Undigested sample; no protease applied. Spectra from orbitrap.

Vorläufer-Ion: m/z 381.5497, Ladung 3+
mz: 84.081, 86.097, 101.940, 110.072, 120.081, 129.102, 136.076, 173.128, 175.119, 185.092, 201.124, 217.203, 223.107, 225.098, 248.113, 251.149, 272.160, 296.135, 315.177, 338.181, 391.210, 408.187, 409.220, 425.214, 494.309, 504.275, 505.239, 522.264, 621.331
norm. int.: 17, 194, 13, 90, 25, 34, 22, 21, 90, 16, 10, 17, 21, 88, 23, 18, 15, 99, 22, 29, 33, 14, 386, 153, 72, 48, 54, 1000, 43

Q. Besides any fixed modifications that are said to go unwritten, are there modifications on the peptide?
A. No modification to report.

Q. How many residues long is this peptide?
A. It contains 10 residues.

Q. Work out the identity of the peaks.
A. 175.119 [y1], 338.181 [y2], 425.214 [y3], 522.264 [y4], 621.331 [y5], 225.098 [b2], 296.135 [b3], 409.220 [b4], 408.187 [y3-17], 505.239 [y4-17], 391.210 [b4-18], 185.092 [int PS], 272.160 [int SAI], 86.097 [imm(L/I)], 110.072 [imm(H)], 136.076 [imm(Y)]

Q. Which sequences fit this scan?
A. HSAIIVPSYR
Certainty: 99%

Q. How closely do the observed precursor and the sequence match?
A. The computed m/z is 381.5487; the error is therefore +2.5 ppm.

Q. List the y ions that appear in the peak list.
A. y1, y2, y3, y4 and y5.

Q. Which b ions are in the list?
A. b2, b3 and b4.

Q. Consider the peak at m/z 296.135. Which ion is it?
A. For m/z 296.135, the assignment is b3: the first 3 residues (HSA), charge 1+.